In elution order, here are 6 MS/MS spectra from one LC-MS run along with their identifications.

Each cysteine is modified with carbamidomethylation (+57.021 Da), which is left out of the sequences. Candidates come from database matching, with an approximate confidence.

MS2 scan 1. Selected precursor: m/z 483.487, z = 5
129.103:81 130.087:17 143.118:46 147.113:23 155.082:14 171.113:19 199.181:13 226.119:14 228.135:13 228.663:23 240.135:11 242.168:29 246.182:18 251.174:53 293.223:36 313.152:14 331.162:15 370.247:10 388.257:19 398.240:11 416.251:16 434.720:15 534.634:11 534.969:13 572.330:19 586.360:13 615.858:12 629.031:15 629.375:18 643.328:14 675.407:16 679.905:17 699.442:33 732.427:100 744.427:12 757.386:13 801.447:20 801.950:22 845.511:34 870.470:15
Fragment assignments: y1 +K = 147.113 | y2 +V = 246.182 | y6 = 675.407 | y7 +G = 732.427 | y8 +L = 845.511 | y12++ = 615.858 | y13++ +K = 679.905 | y14++ +E = 744.427 | y15++ +N = 801.447 | y15+++ = 534.634 | y16+++ +I = 572.330 | y18+++ +GL = 629.031 | b4 = 416.251 | b6 +IG = 586.360 | b7 +L = 699.442 | y1-H2O = 129.103 | y1-NH3 = 130.087 | b4-H2O = 398.240 | a4 = 388.257 | int. IG-CO = 143.118 | int. IG = 171.113 | int. IN = 228.135 | y15+++ isotope = 534.969 | y15++ isotope = 801.950
Proposed peptides:
  LKSSIGLINEKAADKLGSTQIVK, 0.99

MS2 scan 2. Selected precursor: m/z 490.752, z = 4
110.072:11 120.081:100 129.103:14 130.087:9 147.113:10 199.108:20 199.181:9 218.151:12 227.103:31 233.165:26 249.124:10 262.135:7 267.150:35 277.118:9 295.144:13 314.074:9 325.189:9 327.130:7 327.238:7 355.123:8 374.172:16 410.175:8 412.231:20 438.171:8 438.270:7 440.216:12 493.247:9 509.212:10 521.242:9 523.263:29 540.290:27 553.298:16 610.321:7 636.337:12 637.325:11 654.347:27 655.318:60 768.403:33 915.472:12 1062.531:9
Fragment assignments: y1 +K = 147.113 | y2 +A = 218.151 | y4 +GH = 412.231 | y5 +Q = 540.290 | y6 +D = 655.318 | y7 +I = 768.403 | y8 +F = 915.472 | y9 +F = 1062.531 | y1-H2O = 129.103 | y1-NH3 = 130.087 | y5-NH3 = 523.263 | y5-NH3++ = 262.135 | b4-H2O = 438.270 | b5-H2O = 553.298 | b6-H2O = 654.347 | a2 = 199.181 | int. TP = 199.108 | int. PE = 227.103 | int. EF-CO = 249.124 | int. FF-CO = 267.150 | int. EF = 277.118 | int. FF = 295.144 | int. PEF = 374.172 | int. PEFF = 521.242 | imm(H) = 110.072 | imm(F) = 120.081
Proposed peptides:
  ILTQDTPEFFIDQGHAK, 0.99

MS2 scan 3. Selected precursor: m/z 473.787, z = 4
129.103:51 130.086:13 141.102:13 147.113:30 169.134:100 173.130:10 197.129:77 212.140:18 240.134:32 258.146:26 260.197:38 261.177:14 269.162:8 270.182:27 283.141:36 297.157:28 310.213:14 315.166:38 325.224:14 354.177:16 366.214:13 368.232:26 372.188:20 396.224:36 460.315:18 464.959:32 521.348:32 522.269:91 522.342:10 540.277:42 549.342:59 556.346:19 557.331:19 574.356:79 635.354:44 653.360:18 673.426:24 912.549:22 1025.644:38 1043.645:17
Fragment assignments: y1 +K = 147.113 | y2 +L = 260.197 | y4 +TV = 460.315 | y5 +N = 574.356 | y6 +V = 673.426 | y10 = 1043.645 | b2 +EK = 258.146 | b6 = 540.277 | b7 +I = 653.360 | y1-H2O = 129.103 | y1-NH3 = 130.086 | y5-H2O = 556.346 | y5-NH3 = 557.331 | y9-H2O = 912.549 | y10-H2O = 1025.644 | b2-H2O = 240.134 | b6-H2O = 522.269 | b7-H2O = 635.354 | int. PV-CO = 169.134 | int. PV = 197.129 | int. VLG = 270.182 | int. PAGG = 283.141 | int. VNT-H2O = 297.157 | int. IPV = 310.213 | int. VNT = 315.166 | int. PAGGI = 396.224
Proposed peptides:
  EKPAGGIPVLGSLVNTVLK, 0.99

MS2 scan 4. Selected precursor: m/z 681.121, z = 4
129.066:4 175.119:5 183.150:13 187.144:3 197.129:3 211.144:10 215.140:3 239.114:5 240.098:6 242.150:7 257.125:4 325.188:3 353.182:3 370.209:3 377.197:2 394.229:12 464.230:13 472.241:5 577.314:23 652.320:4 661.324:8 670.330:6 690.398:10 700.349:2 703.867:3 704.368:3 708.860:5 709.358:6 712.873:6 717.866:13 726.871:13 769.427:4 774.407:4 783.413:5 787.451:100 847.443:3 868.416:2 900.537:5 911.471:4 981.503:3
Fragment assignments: y1 +R = 175.119 | y3 +AM = 377.197 | y4 +S = 464.230 | y5 +L = 577.314 | y6 +L = 690.398 | y7 +P = 787.451 | y7++ = 394.229 | y8 +L = 900.537 | b2 +LT = 215.140 | b4 +QE = 472.241 | b12++ = 670.330 | b13++ +I = 726.871 | b14++ +L = 783.413 | b15++ +Q = 847.443 | b16++ +Q = 911.471 | b2-H2O = 197.129 | b3-H2O = 325.188 | b12-H2O++ = 661.324 | b13-H2O++ = 717.866 | b14-H2O++ = 774.407 | a2 = 187.144 | int. LP-CO = 183.150 | int. LP = 211.144 | int. LQ = 242.150 | int. QQ = 257.125 | int. LQQ = 370.209
Proposed peptides:
  LTQELKDHN[Deamidated]ATSILQQLPLLSAMR, 0.98

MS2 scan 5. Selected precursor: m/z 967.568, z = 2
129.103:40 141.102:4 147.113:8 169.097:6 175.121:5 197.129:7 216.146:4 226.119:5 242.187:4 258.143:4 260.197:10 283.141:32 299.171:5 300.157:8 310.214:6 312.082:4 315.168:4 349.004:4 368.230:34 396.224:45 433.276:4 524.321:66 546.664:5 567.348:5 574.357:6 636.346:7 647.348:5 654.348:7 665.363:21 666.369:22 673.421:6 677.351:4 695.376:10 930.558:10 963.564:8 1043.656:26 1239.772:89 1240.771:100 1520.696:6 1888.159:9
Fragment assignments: y1 +K = 147.113 | y2 +L = 260.197 | y5 +NTV = 574.357 | y6 +V = 673.421 | y9 +GSL = 930.558 | y10 +L = 1043.656 | y12 +PV = 1239.772 | b2 +[Acetyl]-EK = 300.157 | b7 = 695.376 | y1-H2O = 129.103 | y2-H2O = 242.187 | int. PAG = 226.119 | int. LGS = 258.143 | int. PAGG = 283.141 | int. AGGI = 299.171 | int. IPV = 310.214 | int. VNT = 315.168 | int. PAGGI = 396.224 | int. PVLGSL = 567.348 | y12 isotope = 1240.771
Proposed peptides:
  [Acetyl]-EKPAGGIPVLGSLVNTVLK, 0.90

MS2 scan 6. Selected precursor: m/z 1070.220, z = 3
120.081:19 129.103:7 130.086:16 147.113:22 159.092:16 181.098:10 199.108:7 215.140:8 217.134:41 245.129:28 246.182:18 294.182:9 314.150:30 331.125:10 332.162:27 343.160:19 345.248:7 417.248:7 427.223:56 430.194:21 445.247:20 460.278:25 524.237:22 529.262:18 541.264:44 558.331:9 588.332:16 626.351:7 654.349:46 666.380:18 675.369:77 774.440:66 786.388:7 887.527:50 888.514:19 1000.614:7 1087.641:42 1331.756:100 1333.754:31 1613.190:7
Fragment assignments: y1 +K = 147.113 | y2 +V = 246.182 | y3 +V = 345.248 | y4 +D = 460.278 | y5 +Q = 588.332 | y6 +S = 675.369 | y7 +V = 774.440 | y8 +I = 887.527 | y9 +L = 1000.614 | y10 +S = 1087.641 | y12 +PF = 1331.756 | y12++ = 666.380 | y1-H2O = 129.103 | y1-NH3 = 130.086 | b3-H2O = 430.194 | int. PT-H2O = 181.098 | int. PT = 199.108 | int. LT = 215.140 | int. PF-CO = 217.134 | int. PF = 245.129 | int. PFS-H2O = 314.150 | int. SQD = 331.125 | int. PFS = 332.162 | int. LDN = 343.160 | int. PTLD = 427.223 | int. IPFS = 445.247 | int. PTLDN = 541.264 | int. PFSLI = 558.331 | int. PTLDNI = 654.349 | imm(F) = 120.081 | imm(W) = 159.092
Proposed peptides:
  WFNNSAASLTMPTLDNIPFSLIVSQDVVK as its M+1 isotope, 0.85

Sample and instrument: organism=Homo sapiens. The proteins had been digested by trypsin. Peptide fragmentation: HCD.